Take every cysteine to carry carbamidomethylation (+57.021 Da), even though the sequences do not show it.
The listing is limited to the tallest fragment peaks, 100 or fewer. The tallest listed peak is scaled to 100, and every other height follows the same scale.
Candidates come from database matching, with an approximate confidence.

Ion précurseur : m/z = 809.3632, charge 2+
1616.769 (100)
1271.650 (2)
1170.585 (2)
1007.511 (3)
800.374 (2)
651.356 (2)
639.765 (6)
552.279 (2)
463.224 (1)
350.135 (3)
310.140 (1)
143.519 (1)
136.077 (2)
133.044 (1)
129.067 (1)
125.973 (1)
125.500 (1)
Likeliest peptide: CDATYNEIVTFER, 0.90
Modified residues: only the fixed ones
Molecular formula: C69H104N18O25S
Calculated monoisotopic mass: 1616.7141 Da
Mass error: -1.4 ppm
Intensity explained: 12%
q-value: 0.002
Taxon: Homo sapiens
Observed mass: 1616.712 Da
Residues the ladder does not order: C1-A3, N6-I8, T10-R13
Assignments: 133.044 a1 | 136.077 imm. Y | 552.279 y4 | 651.356 y5 | 800.374 precursor-H2O²⁺ | 1007.511 y8 | 1170.585 y9 | 1271.650 y10

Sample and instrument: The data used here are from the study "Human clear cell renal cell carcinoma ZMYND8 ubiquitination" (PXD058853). Sample: Homo sapiens. Sample details: strain: HEK293T; material: cell lysate immunoprecipitate; genotype: overexpression of tagged ZMYND8, ubiquitin and SPOP. Cleaved with trypsin. The mass spectrometer was LTQ Orbitrap Elite. Note that fragments of known charge are reported as if singly charged.